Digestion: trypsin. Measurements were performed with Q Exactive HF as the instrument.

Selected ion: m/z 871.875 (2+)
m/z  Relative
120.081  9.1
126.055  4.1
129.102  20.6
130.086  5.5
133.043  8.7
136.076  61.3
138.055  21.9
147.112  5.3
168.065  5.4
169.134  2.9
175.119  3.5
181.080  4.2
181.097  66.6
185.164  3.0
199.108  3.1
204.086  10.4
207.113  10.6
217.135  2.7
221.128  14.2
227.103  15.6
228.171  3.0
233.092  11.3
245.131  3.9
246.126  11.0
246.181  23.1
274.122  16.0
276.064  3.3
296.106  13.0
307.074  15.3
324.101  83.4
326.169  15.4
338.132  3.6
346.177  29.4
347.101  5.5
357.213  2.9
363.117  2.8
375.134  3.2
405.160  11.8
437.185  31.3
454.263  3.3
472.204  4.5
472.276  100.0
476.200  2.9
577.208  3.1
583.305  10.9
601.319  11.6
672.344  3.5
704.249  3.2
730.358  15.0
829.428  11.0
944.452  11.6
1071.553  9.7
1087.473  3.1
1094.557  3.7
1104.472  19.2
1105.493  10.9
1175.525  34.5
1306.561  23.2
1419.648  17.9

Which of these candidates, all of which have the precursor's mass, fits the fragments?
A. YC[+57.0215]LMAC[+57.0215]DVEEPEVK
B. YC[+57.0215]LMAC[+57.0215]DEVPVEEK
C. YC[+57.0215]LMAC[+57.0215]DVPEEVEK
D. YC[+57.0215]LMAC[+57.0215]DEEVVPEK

A
b and y ions that find a matching peak: 12 for A, 10 for B, 10 for C and 10 for D.

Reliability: 99%
Fragment assignments: y1-H2O 129.102; y1-NH3 130.086; immonium C(cam) 133.043; immonium Y 136.076; y1 147.112; internal-EP-CO 199.108; internal-LM-CO 217.135; internal-EP 227.103; y2-H2O 228.171; internal-LM 245.131; internal-C[+57.0215]L-CO 246.126; y2 246.181; internal-C[+57.0215]L 274.122; internal-C[+57.0215]D 276.064; a2 296.106; b2 324.101; internal-PEV 326.169; internal-AC[+57.0215]D 347.101; y3-H2O 357.213; internal-MAC[+57.0215] 363.117; internal-C[+57.0215]DV 375.134; internal-C[+57.0215]LM 405.160; b3 437.185; y4-H2O 454.263; y4 472.276; internal-C[+57.0215]LMA 476.200; y5-H2O 583.305; y5 601.319; y6 730.358; y7 829.428; y8 944.452; y10 1175.525; y11 1306.561; y12 1419.648